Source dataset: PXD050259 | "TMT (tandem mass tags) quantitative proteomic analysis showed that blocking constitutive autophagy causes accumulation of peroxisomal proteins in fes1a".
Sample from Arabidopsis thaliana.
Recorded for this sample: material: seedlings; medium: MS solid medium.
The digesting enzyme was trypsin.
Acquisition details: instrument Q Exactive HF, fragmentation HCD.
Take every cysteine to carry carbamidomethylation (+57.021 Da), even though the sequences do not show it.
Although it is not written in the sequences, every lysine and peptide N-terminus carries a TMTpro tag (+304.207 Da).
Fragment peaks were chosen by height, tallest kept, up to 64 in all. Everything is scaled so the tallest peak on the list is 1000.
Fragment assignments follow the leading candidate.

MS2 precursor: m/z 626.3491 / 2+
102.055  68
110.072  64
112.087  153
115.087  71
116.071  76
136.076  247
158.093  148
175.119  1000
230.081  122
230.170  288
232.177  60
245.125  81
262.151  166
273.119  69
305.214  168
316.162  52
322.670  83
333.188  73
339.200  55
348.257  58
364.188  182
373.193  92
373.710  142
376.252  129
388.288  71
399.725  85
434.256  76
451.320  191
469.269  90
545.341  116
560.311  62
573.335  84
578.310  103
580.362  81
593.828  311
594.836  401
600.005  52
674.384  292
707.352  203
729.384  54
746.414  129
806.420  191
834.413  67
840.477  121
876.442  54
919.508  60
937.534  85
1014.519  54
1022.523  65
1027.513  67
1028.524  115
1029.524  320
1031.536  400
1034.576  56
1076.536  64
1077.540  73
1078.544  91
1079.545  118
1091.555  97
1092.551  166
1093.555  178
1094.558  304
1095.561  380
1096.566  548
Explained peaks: Imm-E at 102.06 | Imm-R-NH3 at 112.09 | y1-NH3 at 158.09 | y1 at 175.12 | y2-NH3 at 245.13 | y2 at 262.15 | whole tag at 305.21 | y3-NH3 at 316.16 | y3 at 333.19 | a1 at 348.26 | b1 at 376.25 | y5 at 545.34 | b3 at 578.31 | y6 at 674.38 | b4 at 707.35 | b5 at 806.42 | y8 at 876.44 | b6 at 919.51
Peptide: ASDEVLASR
ID confidence: firm
Mods: only the fixed ones
Chemical formula: C46[13C]7H91N13[15N]2O19
Mass error: +3.6 ppm
Explained intensity: 32%
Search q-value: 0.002
Measured neutral mass: 1250.684 Da
Order not shown by the fragments: S2-D3